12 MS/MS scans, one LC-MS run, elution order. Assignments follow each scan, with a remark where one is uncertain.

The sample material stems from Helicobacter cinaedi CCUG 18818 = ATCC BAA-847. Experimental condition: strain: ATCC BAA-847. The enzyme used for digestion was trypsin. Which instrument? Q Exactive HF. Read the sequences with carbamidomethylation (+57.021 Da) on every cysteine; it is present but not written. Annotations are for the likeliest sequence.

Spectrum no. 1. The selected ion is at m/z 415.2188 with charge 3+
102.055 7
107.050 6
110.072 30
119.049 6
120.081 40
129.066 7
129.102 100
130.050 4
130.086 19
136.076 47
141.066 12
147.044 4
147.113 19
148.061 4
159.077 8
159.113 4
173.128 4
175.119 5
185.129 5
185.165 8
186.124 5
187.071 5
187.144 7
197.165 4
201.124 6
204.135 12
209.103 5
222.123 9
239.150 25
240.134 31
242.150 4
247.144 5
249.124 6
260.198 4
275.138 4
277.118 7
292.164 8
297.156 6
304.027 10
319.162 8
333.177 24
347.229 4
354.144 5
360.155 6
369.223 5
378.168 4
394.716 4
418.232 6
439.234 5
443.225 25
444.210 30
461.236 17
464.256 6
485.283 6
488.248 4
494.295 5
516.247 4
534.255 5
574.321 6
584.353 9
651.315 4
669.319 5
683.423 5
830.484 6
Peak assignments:
148.06  y1 +E
333.18  y3 +KG
461.24  y4 +Q
574.32  y5 +L
292.16  b2 +YK
439.23  b3 +F
669.32  b5 +ET
130.05  y1-H2O
187.07  y2-H2O
443.23  y4-H2O
444.21  y4-NH3
275.14  b2-NH3
651.32  b5-H2O
360.16  int FET-H2O
378.17  int FET
102.06  immonium E
120.08  immonium F
136.08  immonium Y
Putative peptide: YKFETLQKGE as its M+1 isotope - confident
Cleavages seen: 6 of 9
From protein: Ferredoxin (fdx, A0AAI8QG60)
Residues: 74-83
Neutral mass: 1242.635 Da (M+1 peak)

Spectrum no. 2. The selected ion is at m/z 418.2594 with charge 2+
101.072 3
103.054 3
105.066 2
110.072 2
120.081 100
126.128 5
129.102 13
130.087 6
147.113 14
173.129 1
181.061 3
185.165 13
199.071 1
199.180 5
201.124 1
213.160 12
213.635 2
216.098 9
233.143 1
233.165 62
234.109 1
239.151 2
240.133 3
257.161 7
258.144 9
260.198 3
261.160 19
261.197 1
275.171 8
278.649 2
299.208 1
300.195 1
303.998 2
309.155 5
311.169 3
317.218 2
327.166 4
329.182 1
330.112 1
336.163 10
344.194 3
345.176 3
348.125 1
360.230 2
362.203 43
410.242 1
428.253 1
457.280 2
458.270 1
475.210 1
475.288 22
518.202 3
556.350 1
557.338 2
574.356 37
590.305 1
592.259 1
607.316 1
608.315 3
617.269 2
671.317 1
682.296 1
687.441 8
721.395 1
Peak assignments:
147.11  y1 +K
275.17  y2 +Q
362.20  y3 +S
475.29  y4 +I
574.36  y5 +V
687.44  y6 +L
261.16  b2 +FL
360.23  b3 +V
129.10  y1-H2O
130.09  y1-NH3
257.16  y2-H2O
258.14  y2-NH3
344.19  y3-H2O
345.18  y3-NH3
457.28  y4-H2O
556.35  y5-H2O
233.17  a2
173.13  int IS-CO
185.17  int LV-CO
201.12  int IS
213.16  int LV
216.10  int SQ
311.17  int ISQ-H2O
329.18  int ISQ
428.25  int VISQ
101.07  immonium Q
120.08  immonium F
Putative peptide: FLVISQK as its M+1 isotope - confident
Cleavages seen: 6 of 6
From protein: CheW-like protein (cheW, A0AAI8MQ25)
Residues: 99-105
Neutral mass: 834.504 Da (M+1 peak)

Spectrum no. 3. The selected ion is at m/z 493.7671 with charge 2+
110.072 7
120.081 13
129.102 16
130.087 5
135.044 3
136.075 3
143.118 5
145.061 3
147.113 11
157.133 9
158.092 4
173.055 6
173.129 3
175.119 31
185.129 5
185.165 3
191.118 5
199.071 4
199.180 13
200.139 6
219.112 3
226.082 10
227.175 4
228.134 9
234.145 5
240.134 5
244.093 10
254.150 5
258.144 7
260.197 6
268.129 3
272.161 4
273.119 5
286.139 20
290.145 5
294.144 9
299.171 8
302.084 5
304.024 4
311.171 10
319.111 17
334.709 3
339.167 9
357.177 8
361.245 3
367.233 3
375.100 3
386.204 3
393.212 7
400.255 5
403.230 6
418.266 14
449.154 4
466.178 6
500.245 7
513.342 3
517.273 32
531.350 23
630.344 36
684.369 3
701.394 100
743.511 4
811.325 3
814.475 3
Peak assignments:
175.12  y1 +R
290.15  y2 +D
403.23  y3 +I
517.27  y4 +N
701.39  y6 +AL
814.48  y7 +I
173.06  b2 +N[+0.9840]G
286.14  b3 +I
357.18  b4 +A
158.09  y1-NH3
273.12  y2-NH3
386.20  y3-NH3
500.25  y4-NH3
684.37  y6-NH3
268.13  b3-H2O
339.17  b4-H2O
145.06  a2
258.14  a3
157.13  int IA-CO
185.13  int IA
200.14  int LN-CO
228.13  int LN
299.17  int ALN
Putative peptide: N[+0.9840]GIALNIDR - confident
Cleavages seen: 7 of 8
Neutral mass: 985.520 Da

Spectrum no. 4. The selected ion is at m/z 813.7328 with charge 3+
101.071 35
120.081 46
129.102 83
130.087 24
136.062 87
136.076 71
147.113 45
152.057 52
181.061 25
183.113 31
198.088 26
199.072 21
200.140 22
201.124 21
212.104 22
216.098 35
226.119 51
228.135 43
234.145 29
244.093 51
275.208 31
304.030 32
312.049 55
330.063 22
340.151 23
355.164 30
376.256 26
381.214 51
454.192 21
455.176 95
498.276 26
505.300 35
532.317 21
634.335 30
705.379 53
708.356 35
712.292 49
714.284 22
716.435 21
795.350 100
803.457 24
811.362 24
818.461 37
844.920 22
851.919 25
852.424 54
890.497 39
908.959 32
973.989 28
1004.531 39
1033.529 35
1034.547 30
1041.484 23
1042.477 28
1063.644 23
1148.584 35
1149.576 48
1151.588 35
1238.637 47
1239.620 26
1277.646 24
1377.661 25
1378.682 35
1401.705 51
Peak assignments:
147.11  y1 +K
275.21  y2 +K
716.44  y6
803.46  y7 +S
890.50  y8 +S
1004.53  y9 +N
1238.64  y11 +SF
1401.71  y12 +Y
228.14  b2 +IN
129.10  y1-H2O
130.09  y1-NH3
200.14  a2
355.16  int PQE
101.07  immonium Q
120.08  immonium F
136.08  immonium Y
Putative peptide: INPQEGNN[+0.9840]AVYSFNSSIEQAKK - possible; alternatively INPQEGN[+0.9840]NAVYSFNSSIEQAKK - unlikely; alternatively INPQ[+0.9840]EGNNAVYSFNSSIEQAKK - unlikely
From protein: Serine protease Do (htrA, A0AAI8QHA8)
Residues: 36-57
Neutral mass: 2438.177 Da

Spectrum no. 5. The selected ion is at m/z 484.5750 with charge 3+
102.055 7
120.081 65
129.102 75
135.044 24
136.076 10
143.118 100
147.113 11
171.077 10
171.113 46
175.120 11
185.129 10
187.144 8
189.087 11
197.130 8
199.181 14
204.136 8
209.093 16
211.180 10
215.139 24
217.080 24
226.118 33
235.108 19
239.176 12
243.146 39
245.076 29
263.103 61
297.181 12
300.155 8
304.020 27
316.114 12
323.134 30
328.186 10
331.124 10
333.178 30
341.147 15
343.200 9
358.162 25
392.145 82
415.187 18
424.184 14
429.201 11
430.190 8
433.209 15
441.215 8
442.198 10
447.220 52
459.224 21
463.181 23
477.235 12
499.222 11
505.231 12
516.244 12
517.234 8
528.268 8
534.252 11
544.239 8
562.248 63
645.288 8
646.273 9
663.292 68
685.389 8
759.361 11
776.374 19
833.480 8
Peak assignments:
333.18  y3 +KGE
447.22  y4 +N
663.29  y6 +TD
776.37  y7 +I
171.11  b2 +AV
433.21  b4 +FD
562.25  b5 +E
430.19  y4-NH3
645.29  y6-H2O
646.27  y6-NH3
759.36  y7-NH3
544.24  b5-H2O
143.12  a2
331.12  int TDN
358.16  int DEI
392.15  int FDE
459.22  int TDNK
505.23  int FDEI
102.06  immonium E
120.08  immonium F
Putative peptide: AVFDEIITDNKGE as its M+1 isotope - confident
Cleavages seen: 7 of 12
From protein: Large ribosomal subunit protein uL4 (rplD, A0AAI8MM50)
Residues: 195-207
Neutral mass: 1450.703 Da (M+1 peak)

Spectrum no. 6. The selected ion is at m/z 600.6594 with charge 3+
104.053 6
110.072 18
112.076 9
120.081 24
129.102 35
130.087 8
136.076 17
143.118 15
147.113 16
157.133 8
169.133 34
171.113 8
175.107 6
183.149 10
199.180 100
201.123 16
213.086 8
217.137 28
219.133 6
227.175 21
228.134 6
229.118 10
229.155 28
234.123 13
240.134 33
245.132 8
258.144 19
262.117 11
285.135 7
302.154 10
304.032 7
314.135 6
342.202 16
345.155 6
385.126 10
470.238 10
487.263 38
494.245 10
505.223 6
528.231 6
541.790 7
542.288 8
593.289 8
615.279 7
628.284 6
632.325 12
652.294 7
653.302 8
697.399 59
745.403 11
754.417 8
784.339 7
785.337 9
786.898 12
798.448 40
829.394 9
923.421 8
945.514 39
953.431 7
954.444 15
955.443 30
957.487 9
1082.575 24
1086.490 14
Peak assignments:
487.26  y4
697.40  y6 +PL
798.45  y7 +T
945.51  y8 +F
1082.58  y9 +H
541.79  y9++
786.90  y13++
227.18  b2 +LI
470.24  y4-NH3
199.18  a2
110.07  immonium H
120.08  immonium F
542.29  y9++ 13C
Putative peptide: LINFTQHFTPLPNTR as its M+1 isotope - probable
Cleavages seen: 6 of 14
From protein: Aspartokinase (lysC, A0AAI8ML20)
Residues: 49-63
Neutral mass: 1798.956 Da (M+1 peak)

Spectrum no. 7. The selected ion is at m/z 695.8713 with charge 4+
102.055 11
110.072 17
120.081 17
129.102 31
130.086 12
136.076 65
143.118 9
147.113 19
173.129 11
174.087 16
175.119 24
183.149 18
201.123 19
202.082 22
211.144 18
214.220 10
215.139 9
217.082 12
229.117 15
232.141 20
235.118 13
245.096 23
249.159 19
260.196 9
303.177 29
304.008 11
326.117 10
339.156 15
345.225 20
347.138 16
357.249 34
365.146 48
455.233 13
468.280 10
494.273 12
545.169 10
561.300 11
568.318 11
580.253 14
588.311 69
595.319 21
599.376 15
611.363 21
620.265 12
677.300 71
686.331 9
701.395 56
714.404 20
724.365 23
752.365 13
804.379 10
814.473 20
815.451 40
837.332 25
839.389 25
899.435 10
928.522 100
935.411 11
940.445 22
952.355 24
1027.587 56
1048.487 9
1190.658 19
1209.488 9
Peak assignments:
147.11  y1 +K
260.20  y2 +I
357.25  y3 +P
599.38  y5 +IE
714.40  y6 +D
815.45  y7 +T
202.08  b2 +NS
129.10  y1-H2O
130.09  y1-NH3
468.28  y4-H2O
724.37  b13-H2O++
174.09  a2
102.06  immonium E
110.07  immonium H
120.08  immonium F
Putative peptide: NSPHIEPVGIHFHIGSQLTDIEPIK as its M+2 isotope - probable
Cleavages seen: 7 of 24
From protein: Diaminopimelate decarboxylase (lysA, A0AAI8MMP0)
Residues: 175-199
Neutral mass: 2779.456 Da (M+2 peak)

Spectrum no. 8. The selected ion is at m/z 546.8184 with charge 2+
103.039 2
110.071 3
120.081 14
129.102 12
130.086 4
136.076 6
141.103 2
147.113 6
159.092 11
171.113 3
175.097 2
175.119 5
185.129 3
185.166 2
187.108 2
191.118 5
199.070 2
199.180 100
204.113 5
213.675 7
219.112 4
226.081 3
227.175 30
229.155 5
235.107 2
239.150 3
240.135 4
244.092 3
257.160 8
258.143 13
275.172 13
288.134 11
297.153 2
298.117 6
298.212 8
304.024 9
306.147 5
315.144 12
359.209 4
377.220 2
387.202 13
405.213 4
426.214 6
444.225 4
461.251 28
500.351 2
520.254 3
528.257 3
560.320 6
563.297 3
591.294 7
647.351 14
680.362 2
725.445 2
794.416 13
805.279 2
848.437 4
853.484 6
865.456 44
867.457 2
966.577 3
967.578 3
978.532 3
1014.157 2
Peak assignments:
147.11  y1 +K
275.17  y2 +Q
461.25  y3 +W
560.32  y4 +V
647.35  y5 +S
794.42  y6 +F
865.46  y7 +A
978.53  y8 +I
227.18  b2 +LI
298.21  b3 +A
129.10  y1-H2O
130.09  y1-NH3
257.16  y2-H2O
258.14  y2-NH3
444.23  y3-NH3
848.44  y7-NH3
199.18  a2
185.13  int IA
187.11  int SV
191.12  int AF-CO
219.11  int AF
235.11  int FS
288.13  int AFS-H2O
306.15  int AFS
315.14  int WQ
405.21  int AFSV
520.25  int FSVW
120.08  immonium F
159.09  immonium W
Putative peptide: LIAFSVWQK as its M+1 isotope - confident
Cleavages seen: 8 of 8
From protein: Ferrous iron transport protein B (feoB, A0AAI8MN97)
Residues: 513-521
Neutral mass: 1091.622 Da (M+1 peak)

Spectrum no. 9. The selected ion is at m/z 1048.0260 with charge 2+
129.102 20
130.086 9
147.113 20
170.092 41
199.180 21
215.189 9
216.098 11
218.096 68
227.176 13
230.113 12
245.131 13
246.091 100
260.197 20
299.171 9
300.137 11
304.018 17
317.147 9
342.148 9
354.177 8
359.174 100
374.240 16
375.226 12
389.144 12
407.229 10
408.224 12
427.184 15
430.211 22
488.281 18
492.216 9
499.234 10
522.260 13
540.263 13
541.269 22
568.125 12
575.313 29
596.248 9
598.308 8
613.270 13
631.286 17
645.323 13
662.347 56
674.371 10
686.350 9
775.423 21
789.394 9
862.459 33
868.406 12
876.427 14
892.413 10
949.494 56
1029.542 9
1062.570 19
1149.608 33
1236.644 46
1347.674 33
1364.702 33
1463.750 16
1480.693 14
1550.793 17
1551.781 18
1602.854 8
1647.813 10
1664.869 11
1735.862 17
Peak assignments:
147.11  y1 +K
260.20  y2 +L
374.24  y3 +N
488.28  y4 +N
575.31  y5 +S
662.35  y6 +S
775.42  y7 +L
862.46  y8 +S
949.49  y9 +S
1062.57  y10 +I
1149.61  y11 +S
1236.64  y12 +S
1364.70  y13 +Q
1550.79  y15 +SV
1735.86  y17 +AN
246.09  b2 +NM
359.17  b3 +I
430.21  b4 +A
631.29  b6 +NS
129.10  y1-H2O
130.09  y1-NH3
645.32  y6-NH3
1347.67  y13-NH3
1647.81  y16-NH3
342.15  b3-NH3
613.27  b6-H2O
218.10  a2
216.10  int QS
245.13  int MI
299.17  int IAN
Putative peptide: NMIANSVQSSISSLSSNNLK as its M+1 isotope - confident
Cleavages seen: 18 of 19
Neutral mass: 2094.037 Da (M+1 peak)

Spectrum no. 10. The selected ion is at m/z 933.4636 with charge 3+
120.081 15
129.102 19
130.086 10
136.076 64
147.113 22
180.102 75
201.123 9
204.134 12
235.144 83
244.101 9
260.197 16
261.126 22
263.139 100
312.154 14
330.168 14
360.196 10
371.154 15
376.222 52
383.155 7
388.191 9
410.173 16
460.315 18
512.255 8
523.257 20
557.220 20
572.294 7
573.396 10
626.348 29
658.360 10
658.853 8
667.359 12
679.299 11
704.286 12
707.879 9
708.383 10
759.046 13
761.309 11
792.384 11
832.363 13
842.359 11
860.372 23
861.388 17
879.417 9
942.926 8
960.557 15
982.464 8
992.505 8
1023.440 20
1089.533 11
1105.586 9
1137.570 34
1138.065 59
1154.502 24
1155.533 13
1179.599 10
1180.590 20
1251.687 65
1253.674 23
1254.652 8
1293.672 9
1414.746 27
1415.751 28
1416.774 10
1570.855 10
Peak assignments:
147.11  y1 +K
260.20  y2 +L
460.32  y4 +SL
573.40  y5 +L
960.56  y8 +CNI
1251.69  y11 +PGH
626.35  y11++
1414.75  y12 +Y
707.88  y12++
1137.57  y21++
263.14  b2 +YV
376.22  b3 +I
523.26  b4 +M[+15.9949]
129.10  y1-H2O
130.09  y1-NH3
235.14  a2
201.12  int LS
261.13  int IM[+15.9949]
360.20  int VIM[+15.9949]
371.15  int PGSE
557.22  int PGSEGE
679.30  int PGHCNI
120.08  immonium F
136.08  immonium Y
708.38  y12++ 13C
1138.07  y21++ 13C
1415.75  y12 13C
Putative peptide: YVIM[+15.9949]PGSEGEFGVYPGHCNILSLLK as its M+2 isotope - probable
Cleavages seen: 10 of 24
From protein: ATP synthase epsilon chain (atpC, A0AAI8QHB2)
Residues: 22-46
Neutral mass: 2797.369 Da (M+2 peak)

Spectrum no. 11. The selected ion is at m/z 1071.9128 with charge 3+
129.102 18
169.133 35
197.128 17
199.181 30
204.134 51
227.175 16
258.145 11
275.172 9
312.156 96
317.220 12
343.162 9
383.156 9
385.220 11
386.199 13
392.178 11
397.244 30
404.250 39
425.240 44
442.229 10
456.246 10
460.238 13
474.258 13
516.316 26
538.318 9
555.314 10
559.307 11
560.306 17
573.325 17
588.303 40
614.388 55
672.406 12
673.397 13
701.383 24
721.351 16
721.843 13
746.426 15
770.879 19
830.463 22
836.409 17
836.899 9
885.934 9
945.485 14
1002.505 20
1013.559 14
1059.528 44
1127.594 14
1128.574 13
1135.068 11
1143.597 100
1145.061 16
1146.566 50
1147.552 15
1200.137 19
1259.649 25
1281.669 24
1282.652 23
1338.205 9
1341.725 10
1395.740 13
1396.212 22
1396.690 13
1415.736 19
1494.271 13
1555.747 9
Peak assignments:
275.17  y2 +QK
516.32  y4 +LQ
746.43  y6 +MV
1143.60  y20++
1200.14  y21++ +L
1281.67  y22++ +Y
1338.21  y23++ +I
1395.74  y24++ +D
227.18  b2 +II
129.10  y1-H2O
258.15  y2-NH3
385.22  y3-H2O
386.20  y3-NH3
1135.07  y20-NH3++
199.18  a2
312.16  int PVD
425.24  int IPVD
588.30  int PVDIY
Putative peptide: IIPVDIYLPGCAPRPETLQYAVMVLQQK as its M+1 isotope - probable
Cleavages seen: 9 of 27
From protein: NADH-quinone oxidoreductase subunit B (nuoB, A0AAI8QFS7)
Residues: 126-153
Neutral mass: 3212.717 Da (M+1 peak)

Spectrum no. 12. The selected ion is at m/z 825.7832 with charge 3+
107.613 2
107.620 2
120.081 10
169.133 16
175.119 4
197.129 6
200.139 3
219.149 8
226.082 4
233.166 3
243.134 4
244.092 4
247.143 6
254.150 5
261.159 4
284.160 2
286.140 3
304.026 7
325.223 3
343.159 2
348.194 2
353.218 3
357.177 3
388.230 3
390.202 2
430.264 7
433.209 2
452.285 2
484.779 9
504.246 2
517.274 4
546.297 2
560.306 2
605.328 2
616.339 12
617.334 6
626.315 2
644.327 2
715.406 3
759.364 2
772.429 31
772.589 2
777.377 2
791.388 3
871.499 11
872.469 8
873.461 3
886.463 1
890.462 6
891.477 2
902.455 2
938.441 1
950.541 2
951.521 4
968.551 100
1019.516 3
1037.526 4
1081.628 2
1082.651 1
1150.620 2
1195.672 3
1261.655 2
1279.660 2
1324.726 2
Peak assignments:
175.12  y1 +R
388.23  y3 +NV
517.27  y4 +E
616.34  y5 +V
715.41  y6 +V
772.43  y7 +G
871.50  y8 +V
968.55  y9 +P
484.78  y9++
1081.63  y10 +I
1195.67  y11 +N
1324.73  y12 +E
247.14  b2 +VF
348.19  b3 +T
605.33  b6 +SGL
777.38  b8 +DG
890.46  b9 +I
1037.53  b10 +F
1150.62  b11 +L
1279.66  b12 +E
950.54  y9-H2O
951.52  y9-NH3
759.36  b8-H2O
1019.52  b10-H2O
1261.66  b12-H2O
219.15  a2
169.13  int PV-CO
197.13  int PV
226.08  int EN-H2O
233.17  int IF-CO
243.13  int LE
244.09  int EN
254.15  int PVG
261.16  int IF
286.14  int GLD
343.16  int VEN
353.22  int PVGV
357.18  int LEN
390.20  int FLE
433.21  int DGIF
452.29  int PVGVV
504.25  int FLEN
120.08  immonium F
Putative peptide: VFTSGLDGIFLENIPVGVVENVR as its M+1 isotope - confident
Cleavages seen: 17 of 22
From protein: Cell shape-determining protein MreC (mreC, A0AAI8QI66)
Residues: 210-232
Neutral mass: 2474.328 Da (M+1 peak)